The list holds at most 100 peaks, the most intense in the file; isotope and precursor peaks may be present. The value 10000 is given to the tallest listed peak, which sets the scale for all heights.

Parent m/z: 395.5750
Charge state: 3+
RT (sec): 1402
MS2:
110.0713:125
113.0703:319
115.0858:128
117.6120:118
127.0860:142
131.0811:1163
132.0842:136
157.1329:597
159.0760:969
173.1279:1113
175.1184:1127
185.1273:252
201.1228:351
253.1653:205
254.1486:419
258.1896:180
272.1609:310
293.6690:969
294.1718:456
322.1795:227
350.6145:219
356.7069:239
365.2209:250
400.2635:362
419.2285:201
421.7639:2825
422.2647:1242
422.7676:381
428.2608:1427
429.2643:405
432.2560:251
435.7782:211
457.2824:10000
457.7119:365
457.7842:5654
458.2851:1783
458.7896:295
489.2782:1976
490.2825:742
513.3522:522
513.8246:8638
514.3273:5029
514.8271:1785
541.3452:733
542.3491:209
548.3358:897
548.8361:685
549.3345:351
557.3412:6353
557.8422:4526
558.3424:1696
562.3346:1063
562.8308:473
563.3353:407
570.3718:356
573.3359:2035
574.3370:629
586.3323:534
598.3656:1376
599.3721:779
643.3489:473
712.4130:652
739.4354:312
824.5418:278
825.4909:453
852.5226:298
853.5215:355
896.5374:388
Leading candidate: ASLAIRPSTLR - 0.99
Mass error: -0.5 ppm
Matched intensity: 79%
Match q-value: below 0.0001
From protein: Penicillin-binding protein 4 (pbpE, A0A0D8FQP7)
Position in protein: 282-292
Stretches of unproven order: P7-L10
Interpreted peaks: 131.0811: a2, 132.0842: a2 M+1, 157.1329: int(LA-CO), 159.0760: b2, 173.1279: int(SL-CO), 175.1184: y1, 185.1273: int(LA), 201.1228: int(SL), 254.1486: b3-H2O, 272.1609: b3, 356.7069: y6-NH3++, 365.2209: y6++, 421.7639: y7++, 422.2647: y7++ M+1, 422.7676: y7++ M+2, 457.2824: y8++, 457.7842: y8++ M+1, 458.2851: y8++ M+2, 458.7896: y8++ M+3, 513.8246: y9++, 514.3273: y9++ M+1, 514.8271: y9++ M+2, 548.3358: y10-H2O++, 548.8361: y10-H2O++ M+1, 549.3345: y10-H2O++ M+2, 557.3412: y10++, 557.8422: y10++ M+1, 558.3424: y10++ M+2, 573.3359: y5, 574.3370: y5 M+1, 712.4130: y6-NH3, 825.4909: y7-NH3, 896.5374: y8-NH3
Likely co-fragmented peptide: RLSALGPGGLSR, charge 3, m/z 395.23; its peaks: 428.2608: b4, 432.2560: y4, 489.2782: y5, 541.3452: b5, 586.3323: y6, 598.3656: b6, 643.3489: y7

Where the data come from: Taxon: Ferrimicrobium acidiphilum DSM 19497. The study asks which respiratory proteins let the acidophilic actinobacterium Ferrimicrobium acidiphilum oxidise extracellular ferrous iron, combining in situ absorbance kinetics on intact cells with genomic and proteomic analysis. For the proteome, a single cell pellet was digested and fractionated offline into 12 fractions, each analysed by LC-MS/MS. Experimental condition: strain: DSM 19497; material: cells. Digestion protease: trypsin. Note that the data were acquired on Orbitrap Fusion with HCD fragmentation.